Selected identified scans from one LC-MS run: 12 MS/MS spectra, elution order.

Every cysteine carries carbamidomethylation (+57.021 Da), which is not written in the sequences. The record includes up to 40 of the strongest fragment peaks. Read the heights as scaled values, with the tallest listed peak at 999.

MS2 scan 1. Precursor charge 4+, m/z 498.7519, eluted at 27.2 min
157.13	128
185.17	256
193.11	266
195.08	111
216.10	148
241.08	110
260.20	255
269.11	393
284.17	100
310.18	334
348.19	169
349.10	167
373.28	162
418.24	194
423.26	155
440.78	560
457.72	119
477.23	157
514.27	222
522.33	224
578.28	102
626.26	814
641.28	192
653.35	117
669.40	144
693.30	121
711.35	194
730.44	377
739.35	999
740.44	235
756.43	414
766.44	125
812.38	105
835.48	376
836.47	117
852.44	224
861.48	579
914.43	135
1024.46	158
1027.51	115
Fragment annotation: 348.19 -> y3, 477.23 -> y4, 914.43 -> b8, 457.72 -> b8++, 1027.51 -> b9, 514.27 -> b9++
ID: VKHDETFGLVQNFESNK
Conf.: highly likely
Modifications: none | Chemical formula: C88H134N24O29 | Explained intensity: 9% | Bonds covered: 4 of 16 | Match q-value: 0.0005 | Residues the ladder does not order: V1-G8, V10-F13, S15-K17

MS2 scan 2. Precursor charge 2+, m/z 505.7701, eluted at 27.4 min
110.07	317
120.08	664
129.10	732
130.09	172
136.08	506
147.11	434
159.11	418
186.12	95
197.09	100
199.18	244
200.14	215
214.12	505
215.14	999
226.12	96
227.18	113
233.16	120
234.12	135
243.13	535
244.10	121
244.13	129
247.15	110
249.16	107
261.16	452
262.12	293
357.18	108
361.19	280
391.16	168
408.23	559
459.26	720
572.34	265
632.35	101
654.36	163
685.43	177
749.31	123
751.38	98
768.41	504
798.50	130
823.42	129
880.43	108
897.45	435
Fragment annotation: 147.11 -> y1, 261.16 -> y2, 408.23 -> y3, 654.36 -> y5, 768.41 -> y6, 897.45 -> y7, 243.13 -> b2, 357.18 -> b3, 129.10 -> y1-H2O, 130.09 -> y1-NH3, 244.13 -> y2-NH3, 751.38 -> y6-NH3, 880.43 -> y7-NH3, 215.14 -> a2, 247.15 -> int FV, 262.12 -> int NF, 361.19 -> int NFV, 120.08 -> imm(F)
ID: IENFVFNK
Conf.: almost certain
Modifications: none | Chemical formula: C48H71N11O13 | Explained intensity: 58% | Bonds covered: 6 of 7 | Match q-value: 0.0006 | Residues the ladder does not order: F4-V5
Probable co-eluting peptide: VNIIIPNTK [z=2] - 214.12 -> b2, 459.26 -> y4, 572.34 -> y5, 685.43 -> y6, 798.50 -> y7

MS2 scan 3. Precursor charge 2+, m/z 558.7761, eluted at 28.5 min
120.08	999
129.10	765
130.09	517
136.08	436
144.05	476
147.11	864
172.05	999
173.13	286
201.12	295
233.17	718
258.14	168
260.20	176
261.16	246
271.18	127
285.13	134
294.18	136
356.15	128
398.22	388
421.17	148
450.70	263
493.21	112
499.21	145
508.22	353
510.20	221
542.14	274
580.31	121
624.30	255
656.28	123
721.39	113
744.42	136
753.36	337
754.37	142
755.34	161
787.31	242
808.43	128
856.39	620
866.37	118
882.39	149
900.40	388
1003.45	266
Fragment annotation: 147.11 -> y1, 294.18 -> y2, 624.30 -> y5, 755.34 -> y6, 856.39 -> y7, 1003.45 -> y8, 261.16 -> b2, 129.10 -> y1-H2O, 130.09 -> y1-NH3, 233.17 -> a2, 120.08 -> imm(F)
ID: IFTMSNEFK
Conf.: almost certain
Modifications: none | Chemical formula: C51H77N11O15S | Explained intensity: 44% | Bonds covered: 6 of 8 | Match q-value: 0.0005 | Residues the ladder does not order: S5-E7
Probable co-eluting peptide: LFHPEEISSM(+15.99)VLQK [z=3] - 398.22 -> b3, 721.39 -> y6, 753.36 -> b6, 808.43 -> y7

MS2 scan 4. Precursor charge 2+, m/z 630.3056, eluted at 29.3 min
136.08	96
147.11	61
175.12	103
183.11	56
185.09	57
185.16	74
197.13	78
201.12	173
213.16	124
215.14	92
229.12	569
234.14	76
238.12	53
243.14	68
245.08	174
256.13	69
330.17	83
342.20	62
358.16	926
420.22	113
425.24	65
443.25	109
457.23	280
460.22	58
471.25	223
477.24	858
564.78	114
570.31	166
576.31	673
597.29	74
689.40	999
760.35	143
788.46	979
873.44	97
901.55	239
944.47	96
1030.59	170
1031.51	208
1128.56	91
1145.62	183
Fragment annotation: 147.11 -> y1, 234.14 -> y2, 597.29 -> y5, 760.35 -> y6, 873.44 -> y7, 944.47 -> y8, 1031.51 -> y9, 1128.56 -> y10, 564.78 -> y10++, 136.08 -> imm(Y)
ID: MPSALYSFESK
Conf.: highly likely
Modifications: none | Chemical formula: C57H86N12O18S | Explained intensity: 12% | Bonds covered: 8 of 10 | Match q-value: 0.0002 | Residues the ladder does not order: S7-E9
Probable co-eluting peptide: IDEIVLVGGSTR [z=2] - 175.12 -> y1, 229.12 -> b2, 358.16 -> b3, 420.22 -> y4, 471.25 -> b4, 477.24 -> y5, 570.31 -> b5, 576.31 -> y6, 689.40 -> y7, 788.46 -> y8, 901.55 -> y9, 1030.59 -> y10, 1145.62 -> y11

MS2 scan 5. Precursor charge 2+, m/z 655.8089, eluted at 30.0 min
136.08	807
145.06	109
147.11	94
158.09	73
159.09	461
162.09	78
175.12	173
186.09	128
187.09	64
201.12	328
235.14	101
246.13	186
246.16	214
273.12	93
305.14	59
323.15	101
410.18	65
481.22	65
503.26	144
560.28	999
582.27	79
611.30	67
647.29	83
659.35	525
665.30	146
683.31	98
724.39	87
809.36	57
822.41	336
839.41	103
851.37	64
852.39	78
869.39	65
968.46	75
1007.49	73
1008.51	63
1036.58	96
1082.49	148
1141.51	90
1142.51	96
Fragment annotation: 175.12 -> y1, 611.30 -> y4, 724.39 -> y5, 839.41 -> y6, 968.46 -> y7, 1082.49 -> y8, 158.09 -> y1-NH3, 201.12 -> a2, 647.29 -> p-NH3++, 136.08 -> imm(Y)
ID: DINEDLCYLR
Conf.: almost certain
Modifications: only the fixed ones | Chemical formula: C55H87N15O20S | Explained intensity: 29% | Bonds covered: 6 of 9 | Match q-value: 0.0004 | Residues the ladder does not order: D1-I2, C7-L9
Probable co-eluting peptide: NAHSATTWSGQYVGGAEAR [z=3] - 186.09 -> b2, 246.16 -> y2, 323.15 -> b3, 410.18 -> b4, 481.22 -> b5, 503.26 -> y5, 560.28 -> y6, 582.27 -> b6, 659.35 -> y7, 683.31 -> b7, 822.41 -> y8, 869.39 -> b8, 1007.49 -> y10, 1141.51 -> b11

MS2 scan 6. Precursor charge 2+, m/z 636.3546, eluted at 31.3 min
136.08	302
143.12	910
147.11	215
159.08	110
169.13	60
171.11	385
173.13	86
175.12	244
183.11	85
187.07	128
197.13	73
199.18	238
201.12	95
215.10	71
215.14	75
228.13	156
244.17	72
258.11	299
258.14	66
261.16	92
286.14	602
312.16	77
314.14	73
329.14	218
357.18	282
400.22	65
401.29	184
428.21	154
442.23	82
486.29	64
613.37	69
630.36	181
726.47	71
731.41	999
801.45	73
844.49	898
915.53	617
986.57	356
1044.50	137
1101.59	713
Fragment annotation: 175.12 -> y1, 401.29 -> y3, 630.36 -> y5, 731.41 -> y6, 844.49 -> y7, 915.53 -> y8, 986.57 -> y9, 1101.59 -> y10, 171.11 -> b2, 286.14 -> b3, 357.18 -> b4, 428.21 -> b5, 143.12 -> a2, 258.14 -> a3, 400.22 -> a5, 159.08 -> int DA-CO, 187.07 -> int DA, 197.13 -> int IT-H2O, 215.10 -> int VD, 215.14 -> int IT, 258.11 -> int DAA
ID: AVDAAITNDLLR
Conf.: almost certain
Modifications: none | Chemical formula: C54H94N16O19 | Explained intensity: 77% | Bonds covered: 8 of 11 | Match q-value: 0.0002 | Residues the ladder does not order: A1-V2, N8-D9

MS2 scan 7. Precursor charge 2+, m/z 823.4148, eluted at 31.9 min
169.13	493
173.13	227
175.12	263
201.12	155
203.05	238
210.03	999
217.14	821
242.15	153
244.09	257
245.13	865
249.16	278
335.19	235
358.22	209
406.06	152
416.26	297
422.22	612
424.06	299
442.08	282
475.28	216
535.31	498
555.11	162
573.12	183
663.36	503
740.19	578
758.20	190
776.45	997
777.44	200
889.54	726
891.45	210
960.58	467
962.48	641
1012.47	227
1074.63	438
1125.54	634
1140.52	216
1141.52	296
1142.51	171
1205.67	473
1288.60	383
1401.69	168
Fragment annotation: 475.28 -> y4, 891.45 -> y8, 962.48 -> y9, 1125.54 -> y10, 1288.60 -> y11, 1401.69 -> y12, 245.13 -> b2, 358.22 -> b3, 217.14 -> a2
ID: LMLYYADSDVNTIK
Conf.: highly likely
Modifications: none | Chemical formula: C74H116N16O24S | Explained intensity: 27% | Bonds covered: 6 of 13 | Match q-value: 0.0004 | Residues the ladder does not order: L1-M2, D7-V10, N11-K14

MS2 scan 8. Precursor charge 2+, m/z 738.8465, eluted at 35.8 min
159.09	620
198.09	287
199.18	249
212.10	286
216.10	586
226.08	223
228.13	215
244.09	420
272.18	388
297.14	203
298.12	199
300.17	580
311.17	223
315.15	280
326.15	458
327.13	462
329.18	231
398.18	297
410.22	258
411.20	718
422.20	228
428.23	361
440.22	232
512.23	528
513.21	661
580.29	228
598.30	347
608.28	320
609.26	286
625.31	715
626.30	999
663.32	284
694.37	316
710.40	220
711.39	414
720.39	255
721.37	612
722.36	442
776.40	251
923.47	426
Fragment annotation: 663.32 -> y5, 776.40 -> y6, 923.47 -> y7, 244.09 -> b2, 226.08 -> b2-H2O, 216.10 -> a2
ID: ENFYFLLENCK
Conf.: highly likely
Modifications: only the fixed ones | Chemical formula: C68H97N15O20S | Explained intensity: 14% | Bonds covered: 4 of 10 | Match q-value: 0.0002 | Residues the ladder does not order: E1-N2, F3-Y4, L7-K11

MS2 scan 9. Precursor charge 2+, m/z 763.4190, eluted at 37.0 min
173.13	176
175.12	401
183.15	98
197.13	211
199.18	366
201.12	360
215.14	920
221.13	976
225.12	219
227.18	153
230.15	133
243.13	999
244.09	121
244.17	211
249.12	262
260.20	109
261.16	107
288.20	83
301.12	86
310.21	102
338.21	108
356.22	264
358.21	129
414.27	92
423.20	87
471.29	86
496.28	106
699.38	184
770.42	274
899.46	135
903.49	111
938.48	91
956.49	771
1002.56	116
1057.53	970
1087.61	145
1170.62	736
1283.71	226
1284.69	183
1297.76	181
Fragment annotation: 175.12 -> y1, 288.20 -> y2, 699.38 -> y5, 770.42 -> y6, 899.46 -> y7, 956.49 -> y8, 1057.53 -> y9, 1170.62 -> y10, 1283.71 -> y11, 243.13 -> b2, 356.22 -> b3, 938.48 -> y8-H2O, 225.12 -> b2-H2O, 338.21 -> b3-H2O, 215.14 -> a2, 199.18 -> int II-CO, 221.13 -> int TF-CO, 227.18 -> int II, 249.12 -> int TF, 261.16 -> int FI
ID: EIILTGEAYTFIR
Conf.: almost certain
Modifications: none | Chemical formula: C71H112N16O21 | Explained intensity: 74% | Bonds covered: 9 of 12 | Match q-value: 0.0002 | Residues the ladder does not order: E1-I2, Y9-F11

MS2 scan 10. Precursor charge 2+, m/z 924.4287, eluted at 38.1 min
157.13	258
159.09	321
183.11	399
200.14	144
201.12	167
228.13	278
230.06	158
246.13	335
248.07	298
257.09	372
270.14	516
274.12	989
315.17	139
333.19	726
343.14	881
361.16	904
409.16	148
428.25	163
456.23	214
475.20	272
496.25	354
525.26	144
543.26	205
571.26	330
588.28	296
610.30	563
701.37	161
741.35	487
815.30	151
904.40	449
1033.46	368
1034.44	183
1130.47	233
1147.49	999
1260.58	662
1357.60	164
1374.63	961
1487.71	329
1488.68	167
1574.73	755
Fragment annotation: 333.19 -> y2, 496.25 -> y3, 610.30 -> y4, 741.35 -> y5, 904.40 -> y6, 1033.46 -> y7, 1147.49 -> y8, 1260.58 -> y9, 1374.63 -> y10, 1487.71 -> y11, 1574.73 -> y12, 274.12 -> b2, 361.16 -> b3, 588.28 -> b5, 701.37 -> b6, 1130.47 -> y8-NH3, 1357.60 -> y10-NH3, 343.14 -> b3-H2O, 456.23 -> b4-H2O, 571.26 -> b5-NH3, 246.13 -> a2, 183.11 -> int SL-H2O, 200.14 -> int LN-CO, 201.12 -> int SL, 228.13 -> int LN, 230.06 -> int CS-H2O, 248.07 -> int CS, 315.17 -> int SLN, 409.16 -> int YMN, 428.25 -> int SLNL, 475.20 -> int CSLN, 159.09 -> imm(W)
ID: ICSLNLNEYMNYWK
Conf.: almost certain
Modifications: only the fixed ones | Chemical formula: C83H122N20O24S2 | Explained intensity: 87% | Bonds covered: 11 of 13 | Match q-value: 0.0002 | Residues the ladder does not order: I1-C2, W13-K14

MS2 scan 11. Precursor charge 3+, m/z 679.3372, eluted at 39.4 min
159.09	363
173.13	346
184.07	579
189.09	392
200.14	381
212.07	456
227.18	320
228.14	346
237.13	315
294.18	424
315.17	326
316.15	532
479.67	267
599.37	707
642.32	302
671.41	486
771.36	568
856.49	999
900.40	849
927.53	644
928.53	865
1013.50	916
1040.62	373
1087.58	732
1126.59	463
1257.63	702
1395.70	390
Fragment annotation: 294.18 -> y2, 771.36 -> y6, 1013.50 -> y8, 1126.59 -> y9, 1257.63 -> y10, 642.32 -> b6, 212.07 -> b2-NH3, 315.17 -> int SNI
ID: NNSNIVHMLIEENSFFK
Conf.: highly likely
Modifications: none | Chemical formula: C90H138N24O28S | Explained intensity: 30% | Bonds covered: 6 of 16 | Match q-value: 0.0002 | Residues the ladder does not order: N1-V6, I10-E11, E12-F15, F16-K17

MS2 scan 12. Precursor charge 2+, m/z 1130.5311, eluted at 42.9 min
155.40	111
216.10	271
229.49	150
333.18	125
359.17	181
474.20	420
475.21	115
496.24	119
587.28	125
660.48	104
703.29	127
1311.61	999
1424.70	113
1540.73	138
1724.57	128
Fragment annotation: 333.18 -> y3, 496.24 -> y4, 1311.61 -> y11, 1424.70 -> y12, 216.10 -> b2, 359.17 -> int PFN, 474.20 -> int PFND, 587.28 -> int PFNDI, 703.29 -> int PLDDDF
ID: NTFPFNDIPLDDDFIYGEK
Conf.: highly likely
Modifications: none | Chemical formula: C105H146N22O34 | Explained intensity: 77% | Bonds covered: 5 of 18 | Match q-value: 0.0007 | Residues the ladder does not order: N1-T2, F3-D7, P9-I15, G17-K19

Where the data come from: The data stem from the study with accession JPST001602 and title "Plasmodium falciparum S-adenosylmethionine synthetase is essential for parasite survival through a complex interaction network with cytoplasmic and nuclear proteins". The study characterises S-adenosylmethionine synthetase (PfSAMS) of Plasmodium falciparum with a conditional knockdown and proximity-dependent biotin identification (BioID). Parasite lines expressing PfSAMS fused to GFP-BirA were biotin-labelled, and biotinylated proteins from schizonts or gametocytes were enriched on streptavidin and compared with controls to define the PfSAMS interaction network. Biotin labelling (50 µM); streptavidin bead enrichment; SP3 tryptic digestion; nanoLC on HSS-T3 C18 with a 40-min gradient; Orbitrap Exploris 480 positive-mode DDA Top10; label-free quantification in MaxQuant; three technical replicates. Sample details: organism: Plasmodium falciparum; strain: NF54; extract: streptavidin pull-down of biotinylated proteins; method: nanoLC-MS/MS Orbitrap Exploris 480 DDA positive mode. The proteins were cleaved with trypsin. The peptide ions were fragmented by HCD.